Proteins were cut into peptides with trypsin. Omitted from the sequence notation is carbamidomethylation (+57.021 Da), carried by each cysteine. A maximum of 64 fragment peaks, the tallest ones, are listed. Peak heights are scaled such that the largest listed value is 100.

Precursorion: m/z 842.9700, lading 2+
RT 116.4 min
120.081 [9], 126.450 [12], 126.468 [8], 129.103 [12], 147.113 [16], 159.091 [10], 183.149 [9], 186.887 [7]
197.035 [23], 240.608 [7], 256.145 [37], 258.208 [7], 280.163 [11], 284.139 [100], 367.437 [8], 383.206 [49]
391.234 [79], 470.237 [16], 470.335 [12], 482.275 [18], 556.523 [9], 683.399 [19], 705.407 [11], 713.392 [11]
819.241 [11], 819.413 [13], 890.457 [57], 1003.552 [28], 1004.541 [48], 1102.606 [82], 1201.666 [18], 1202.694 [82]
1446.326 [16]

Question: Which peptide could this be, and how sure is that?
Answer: ISPWVVLADALEPFK, confident

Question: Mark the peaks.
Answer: 1102.606 = y10, 391.234 = y3, 890.457 = y8, 383.206 = internal PWV, 1003.552 = y9, 1201.666 = y11, 482.275 = internal PWVV, 147.113 = y1, 470.237 = internal SPWV, 819.413 = y7, 129.103 = y1-H2O, 280.163 = b3-H2O, 159.091 = W immonium, 120.081 = F immonium

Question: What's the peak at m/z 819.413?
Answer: The ion y7 gives the peak at m/z 819.413; it corresponds to the last 7 residues (DALEPFK), charge 1+.

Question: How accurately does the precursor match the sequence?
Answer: The calculated m/z comes out at 842.9691, for an error of +1.1 ppm.

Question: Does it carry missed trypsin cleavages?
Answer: There are none.

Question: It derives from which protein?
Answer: Fumarylacetoacetase (SMACR_03257, A0A8S9A425), residues 272 to 286.